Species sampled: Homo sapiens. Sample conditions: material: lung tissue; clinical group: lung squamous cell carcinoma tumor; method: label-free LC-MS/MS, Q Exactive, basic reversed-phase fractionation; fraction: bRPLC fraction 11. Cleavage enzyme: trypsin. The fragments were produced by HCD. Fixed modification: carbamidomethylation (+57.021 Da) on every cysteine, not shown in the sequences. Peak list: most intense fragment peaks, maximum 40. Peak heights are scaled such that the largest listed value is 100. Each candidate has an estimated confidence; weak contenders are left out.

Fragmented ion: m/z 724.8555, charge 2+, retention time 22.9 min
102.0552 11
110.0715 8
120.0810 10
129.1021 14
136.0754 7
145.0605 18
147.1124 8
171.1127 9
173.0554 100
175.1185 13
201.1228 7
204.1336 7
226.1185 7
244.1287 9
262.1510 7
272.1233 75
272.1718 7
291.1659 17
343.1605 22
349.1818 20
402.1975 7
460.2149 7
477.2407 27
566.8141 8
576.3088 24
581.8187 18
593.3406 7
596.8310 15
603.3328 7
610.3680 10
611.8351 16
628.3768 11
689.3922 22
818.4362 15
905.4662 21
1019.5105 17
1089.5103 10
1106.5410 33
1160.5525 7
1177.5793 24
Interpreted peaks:
ion	m/z
y1 +R	175.12
y2 +S	262.15
y3 +S	349.18
y4 +Q	477.24
y5 +V	576.31
y6 +L	689.39
y7 +E	818.44
y8 +S	905.47
y9 +N	1019.51
y10 +S	1106.54
y11 +A	1177.58
b1 +[Carbamyl]-E	173.06
b2 +V	272.12
b3 +A	343.16
y4-17	460.21
y10-17	1089.51
y11-17	1160.55
a1	145.06
a2	244.13
internal VA	171.11
internal VQSS	402.20
immonium E	102.06
Peptide call: [Carbamyl]-EVASNSELVQSSR
Assignment confidence: 0.99
Modifications: carbamylation on the N-terminus
Precursor mass error: +4.2 ppm
Cleavages seen: 12 of 12
Source protein: Keratin, type I cytoskeletal 16 (KRT16, P08779)
Location: 318-330
Measured neutral mass: 1447.696 Da